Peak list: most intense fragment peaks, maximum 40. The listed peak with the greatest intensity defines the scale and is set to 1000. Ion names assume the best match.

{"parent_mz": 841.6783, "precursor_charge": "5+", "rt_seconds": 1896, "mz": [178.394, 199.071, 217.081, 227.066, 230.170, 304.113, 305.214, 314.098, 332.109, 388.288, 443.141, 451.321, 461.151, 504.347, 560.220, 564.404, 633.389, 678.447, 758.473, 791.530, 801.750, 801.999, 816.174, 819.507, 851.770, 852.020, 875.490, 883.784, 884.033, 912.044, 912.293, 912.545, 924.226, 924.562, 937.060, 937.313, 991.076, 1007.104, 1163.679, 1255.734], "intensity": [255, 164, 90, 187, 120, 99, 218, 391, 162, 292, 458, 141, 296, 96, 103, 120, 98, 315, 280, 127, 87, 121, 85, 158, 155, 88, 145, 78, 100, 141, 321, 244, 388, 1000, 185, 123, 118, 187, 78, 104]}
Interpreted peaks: y1 +K[+304.2071] = 451.32; y2 +L = 564.40; y3 +N = 678.45; y4 +I = 791.53; y8 = 1255.73; y12++ = 1007.10; y16+++ = 924.23; b3 +[+42.0106]-SDS = 332.11; b4 +E = 461.15; b5 +V = 560.22; b2-H2O = 227.07; b3-H2O = 314.10; b4-H2O = 443.14; a2 = 217.08; a3 = 304.11; AK[+304.2071] internal = 504.35; EAK[+304.2071] internal = 633.39; K[+304.2071]PEV internal = 758.47; intact tag = 305.21; y16+++ isotope = 924.56
Top hit: [+42.0106]-SDSEVNQEAK[+304.2071]PEVK[+304.2071]PEVK[+304.2071]PETHINLK[+304.2071]
Est. probability: 90%
Could also be: none
Chemical formula: C161[13C]28H311N39[15N]8O58; Explained intensity: 61%; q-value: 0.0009; Species: Saccharomyces cerevisiae; Neutral mass: 4203.355 Da

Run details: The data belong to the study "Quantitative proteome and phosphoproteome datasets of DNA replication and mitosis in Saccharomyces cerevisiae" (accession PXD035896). The biological source of the sample is Saccharomyces cerevisiae. Conditions of this sample: strain: W303; material: cells; genotype: wild type; medium: YEPD (yeast extract, peptone, glucose); method: TMT isobaric labelling. Proteins were cut into peptides with trypsin. MS/MS fragmentation: HCD.